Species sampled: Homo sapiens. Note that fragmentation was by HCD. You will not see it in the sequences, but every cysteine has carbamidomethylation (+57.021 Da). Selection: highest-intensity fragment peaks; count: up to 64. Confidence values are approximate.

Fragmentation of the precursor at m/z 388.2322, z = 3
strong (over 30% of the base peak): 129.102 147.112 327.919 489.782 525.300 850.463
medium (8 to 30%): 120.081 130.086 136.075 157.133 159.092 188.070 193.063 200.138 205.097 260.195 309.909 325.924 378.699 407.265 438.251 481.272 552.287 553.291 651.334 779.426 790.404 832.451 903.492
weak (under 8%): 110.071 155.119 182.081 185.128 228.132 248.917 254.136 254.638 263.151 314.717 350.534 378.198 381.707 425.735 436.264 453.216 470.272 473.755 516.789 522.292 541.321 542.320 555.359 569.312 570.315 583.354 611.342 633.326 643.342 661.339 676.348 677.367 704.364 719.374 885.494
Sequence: LAKAKEDFLK
Confidence in the match: 0.99
Formula: C54H91N13O15; Mass error: -0.8 ppm; Intensity explained: 60%; Bonds covered: 9 of 9; Residues whose order the peaks leave open: none
Assignments:
129.102  y1-H2O+
525.300  y9++
850.463  y7+
489.782  y8++
147.112  y1+
157.133  a2+
130.086  y1-NH3+
200.138  int. AK
779.426  y6+
120.081  Imm-F
903.492  b8+
651.334  y5+
832.451  y7-H2O+
260.195  y2+
481.272  y8-NH3++
407.265  y3+
185.128  b2+
425.735  y7++
522.292  y4+
633.326  y5-H2O+
350.534  y9+++
516.789  y9-NH3++
381.707  y6-NH3++